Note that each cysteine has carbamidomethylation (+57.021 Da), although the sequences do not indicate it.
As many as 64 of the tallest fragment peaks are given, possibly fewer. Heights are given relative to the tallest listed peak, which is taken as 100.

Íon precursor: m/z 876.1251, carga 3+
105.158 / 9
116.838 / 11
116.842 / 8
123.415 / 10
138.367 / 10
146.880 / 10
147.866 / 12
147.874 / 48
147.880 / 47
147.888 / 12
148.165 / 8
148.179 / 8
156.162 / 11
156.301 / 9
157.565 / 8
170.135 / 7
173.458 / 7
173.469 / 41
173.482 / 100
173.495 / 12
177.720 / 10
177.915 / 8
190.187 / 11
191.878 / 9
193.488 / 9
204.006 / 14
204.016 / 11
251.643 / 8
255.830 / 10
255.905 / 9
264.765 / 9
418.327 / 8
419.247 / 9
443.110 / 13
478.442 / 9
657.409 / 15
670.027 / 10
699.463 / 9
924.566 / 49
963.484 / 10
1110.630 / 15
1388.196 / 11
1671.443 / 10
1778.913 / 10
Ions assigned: 657.409: y5; 924.566: y8; 1110.630: y10
Proposed sequence: QAQDILSQVYQGNAADPAVLQQLR (confidence 60%) / something else (confidence 40%)

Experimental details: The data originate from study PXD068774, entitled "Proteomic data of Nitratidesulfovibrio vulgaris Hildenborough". Sample origin: Nitratidesulfovibrio vulgaris str. Hildenborough. Recorded for this sample: strain: Hildenborough DSM 644; material: whole cell pellet; treatment: no sulfamethoxazole; dose: 0 µM; medium: hydrogen, acetate, sulfate; time: day 31, late stationary phase; extract: tryptic digest of crude extract. enzyme=trypsin. For these measurements the instrument was Orbitrap Fusion and fragmentation was done by HCD.